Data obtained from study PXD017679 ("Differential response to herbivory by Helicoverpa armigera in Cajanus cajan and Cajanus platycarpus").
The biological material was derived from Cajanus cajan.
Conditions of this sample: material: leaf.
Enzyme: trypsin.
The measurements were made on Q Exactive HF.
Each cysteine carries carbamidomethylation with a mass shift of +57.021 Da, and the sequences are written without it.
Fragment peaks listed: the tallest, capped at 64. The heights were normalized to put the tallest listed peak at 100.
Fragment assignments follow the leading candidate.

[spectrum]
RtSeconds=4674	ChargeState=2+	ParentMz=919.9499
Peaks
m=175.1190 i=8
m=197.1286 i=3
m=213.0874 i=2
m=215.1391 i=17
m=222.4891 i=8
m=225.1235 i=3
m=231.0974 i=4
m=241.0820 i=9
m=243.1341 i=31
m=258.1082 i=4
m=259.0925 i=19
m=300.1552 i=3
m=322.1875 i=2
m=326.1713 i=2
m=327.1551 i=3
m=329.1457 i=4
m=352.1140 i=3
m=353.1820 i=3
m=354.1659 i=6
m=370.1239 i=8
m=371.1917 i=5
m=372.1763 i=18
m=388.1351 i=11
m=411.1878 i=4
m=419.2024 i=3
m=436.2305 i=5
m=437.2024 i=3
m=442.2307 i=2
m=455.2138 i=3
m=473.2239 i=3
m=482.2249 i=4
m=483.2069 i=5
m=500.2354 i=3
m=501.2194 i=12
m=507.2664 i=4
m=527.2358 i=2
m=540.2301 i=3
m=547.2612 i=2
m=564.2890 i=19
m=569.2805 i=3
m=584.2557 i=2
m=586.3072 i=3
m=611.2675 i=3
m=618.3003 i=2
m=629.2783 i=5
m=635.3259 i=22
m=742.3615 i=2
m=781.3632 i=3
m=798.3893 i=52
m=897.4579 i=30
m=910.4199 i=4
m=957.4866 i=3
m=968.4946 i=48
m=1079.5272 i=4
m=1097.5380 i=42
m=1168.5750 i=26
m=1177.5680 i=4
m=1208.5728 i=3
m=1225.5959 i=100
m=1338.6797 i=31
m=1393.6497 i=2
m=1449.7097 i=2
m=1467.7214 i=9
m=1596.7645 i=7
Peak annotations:
175.12 → y(1)
322.19 → y(2)
436.23 → y(3)
507.27 → y(4)
564.29 → y(5)
635.33 → y(6)
798.39 → y(7)
897.46 → y(8)
968.49 → y(9)
1097.54 → y(10)
1168.58 → y(11)
1225.60 → y(12)
1338.68 → y(13)
1467.72 → y(14)
1596.76 → y(15)
243.13 → b(2)
372.18 → b(3)
501.22 → b(4)
742.36 → b(7)
419.20 → y(3)-NH3
547.26 → y(5)-NH3
618.30 → y(6)-NH3
781.36 → y(7)-NH3
1079.53 → y(10)-H2O
1208.57 → y(12)-NH3
1449.71 → y(14)-H2O
225.12 → b(2)-H2O
354.17 → b(3)-H2O
483.21 → b(4)-H2O
215.14 → a(2)
473.22 → a(4)
231.10 → int. EE-CO
241.08 → int. EE-H2O
258.11 → int. GAE
259.09 → int. EE
300.16 → int. ELG
329.15 → int. GAEA
370.12 → int. EEE-H2O
371.19 → int. ELGA
388.14 → int. EEE
Rank 1: IEEELGAEAVYAGANFR
ID confidence: almost certain, 99%
Modifications: none
Monoisotopic mass: 1837.8846 Da
Precursor mass error: +0.3 ppm
Intensity explained: 88%
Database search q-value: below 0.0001
Protein match: phosphopyruvate hydratase (KK1_010181, A0A151TV65)
Residues: 431-447
Species: Cajanus cajan